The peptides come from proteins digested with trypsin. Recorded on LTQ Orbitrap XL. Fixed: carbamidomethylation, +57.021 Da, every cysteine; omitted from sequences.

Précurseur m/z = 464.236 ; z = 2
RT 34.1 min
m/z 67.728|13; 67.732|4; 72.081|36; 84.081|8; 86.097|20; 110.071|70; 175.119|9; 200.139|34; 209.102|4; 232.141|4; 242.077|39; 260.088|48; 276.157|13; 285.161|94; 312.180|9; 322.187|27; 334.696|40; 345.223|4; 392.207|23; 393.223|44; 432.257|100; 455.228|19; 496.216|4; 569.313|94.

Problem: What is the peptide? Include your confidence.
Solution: GSDVHSLGR [99%]

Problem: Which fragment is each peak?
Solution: 72.081: V immonium, 86.097: L/I immonium, 110.071: H immonium, 175.119: y1, 232.141: y2, 242.077: b3-H2O, 260.088: b3, 276.157: y5-H2O²⁺, 285.161: y5²⁺, 334.696: y6²⁺, 345.223: y3, 392.207: y7²⁺, 432.257: y4, 455.228: prec-H2O²⁺, 496.216: b5, 569.313: y5